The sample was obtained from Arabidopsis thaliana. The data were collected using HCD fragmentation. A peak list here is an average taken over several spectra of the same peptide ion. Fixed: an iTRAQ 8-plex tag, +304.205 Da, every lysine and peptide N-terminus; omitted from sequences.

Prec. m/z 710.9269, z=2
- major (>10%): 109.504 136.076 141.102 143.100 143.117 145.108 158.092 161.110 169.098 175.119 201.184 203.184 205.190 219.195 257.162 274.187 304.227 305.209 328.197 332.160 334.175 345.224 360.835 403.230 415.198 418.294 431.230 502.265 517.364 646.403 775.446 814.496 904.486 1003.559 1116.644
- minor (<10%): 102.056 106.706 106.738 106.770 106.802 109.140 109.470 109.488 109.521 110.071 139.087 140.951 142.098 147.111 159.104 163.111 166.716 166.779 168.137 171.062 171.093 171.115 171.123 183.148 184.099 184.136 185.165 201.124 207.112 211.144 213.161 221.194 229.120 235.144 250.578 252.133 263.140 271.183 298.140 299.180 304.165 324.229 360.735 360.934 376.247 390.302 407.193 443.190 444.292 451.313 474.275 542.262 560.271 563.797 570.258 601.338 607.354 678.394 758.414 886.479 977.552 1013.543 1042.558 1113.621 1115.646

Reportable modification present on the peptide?
None.

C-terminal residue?
R, that is, arginine.

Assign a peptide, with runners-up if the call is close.
LVEPAYVAVR
How sure: confident

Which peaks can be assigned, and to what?
102.056 imm. E, 136.076 imm. Y, 158.092 y1-NH3, 175.119 y1, 257.162 y2-NH3, 274.187 y2, 298.140 internal-EPA, 305.209 whole tag, 328.197 y3-NH3, 332.160 internal-PAY, 334.175 internal-AYV, 345.224 y3, 390.302 a1, 418.294 b1, 431.230 internal-PAYV, 444.292 y4, 502.265 internal-PAYVA, 517.364 b2, 601.338 internal-PAYVAV, 607.354 y5, 646.403 b3, 678.394 y6, 758.414 y7-NH3, 775.446 y7, 814.496 b5, 886.479 y8-H2O, 904.486 y8, 977.552 b6, 1003.559 y9

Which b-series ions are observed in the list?
b1, b2, b3, b5 and b6.